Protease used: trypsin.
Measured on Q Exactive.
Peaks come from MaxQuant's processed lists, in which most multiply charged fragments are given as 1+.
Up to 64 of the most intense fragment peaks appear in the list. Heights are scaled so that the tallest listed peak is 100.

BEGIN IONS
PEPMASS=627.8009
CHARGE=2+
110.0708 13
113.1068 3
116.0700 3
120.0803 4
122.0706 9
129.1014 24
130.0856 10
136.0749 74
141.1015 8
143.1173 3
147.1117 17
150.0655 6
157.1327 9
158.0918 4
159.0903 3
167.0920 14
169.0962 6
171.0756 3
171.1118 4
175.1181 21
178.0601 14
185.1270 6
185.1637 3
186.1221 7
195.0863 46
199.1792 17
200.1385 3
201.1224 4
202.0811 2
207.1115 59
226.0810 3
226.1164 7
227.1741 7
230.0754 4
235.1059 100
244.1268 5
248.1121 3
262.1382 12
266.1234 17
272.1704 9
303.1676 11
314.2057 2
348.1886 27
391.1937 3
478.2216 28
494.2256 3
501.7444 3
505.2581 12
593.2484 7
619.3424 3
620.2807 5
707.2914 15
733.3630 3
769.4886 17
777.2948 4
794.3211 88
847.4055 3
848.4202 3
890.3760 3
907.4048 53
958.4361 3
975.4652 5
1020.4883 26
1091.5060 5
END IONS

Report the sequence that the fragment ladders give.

Neutral mass 1253.587 Da (precursor m/z 627.8009, 2+).

From the C-terminus, the y series, with water plus one proton (19.018) as its origin:
y1 175.1181: +156.1003 = R
y3 391.1937: +216.0756 = a gap consistent with D + T, or E + S
y4 478.2216: +87.0279 = S
y5 593.2484: +115.0268 = D
y6 707.2914: +114.0430 = N
y7 794.3211: +87.0297 = S
y8 907.4048: +113.0837 = L/I
y9 1020.4883: +113.0835 = L/I
Between the last y ion and the whole peptide (MH+): 234.11 = a gap consistent with A + Y, or F + S, or H + P

b ions in order from the N-terminus, measured from a proton (1.007):
b2 235.1059: +234.0986 = a gap consistent with A + Y, or F + S, or H + P
b3 348.1886: +113.0827 = L/I

So far the sequence reads <gap 234.0986>LLSNDS<gap 216.0756>R, with masses in place of the unread parts. L stands for leucine or isoleucine, which have the same mass.

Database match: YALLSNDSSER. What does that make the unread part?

YA weighs 234.100, for the gap of 234.0986.
SE weighs 216.075, for the gap of 216.0756.
Its calculated mass is 1253.589 Da, and the precursor gives 1253.587.

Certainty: high
Ions assigned: 136.07 [immonium Y] | 157.13 [AL-CO internal] | 158.09 [y1-NH3] | 175.12 [y1] | 185.13 [AL internal] | 199.18 [LL-CO internal] | 201.12 [LS internal] | 202.08 [SN internal] | 207.11 [a2] | 227.17 [LL internal] | 230.08 [ND internal] | 235.11 [b2] | 314.21 [LLS internal] | 348.19 [b3] | 391.19 [y3] | 478.22 [y4] | 501.74 [y9-H2O^2+] | 593.25 [y5] | 707.29 [y6] | 777.29 [y7-NH3] | 794.32 [y7] | 890.38 [y8-NH3] | 907.40 [y8] | 1020.49 [y9]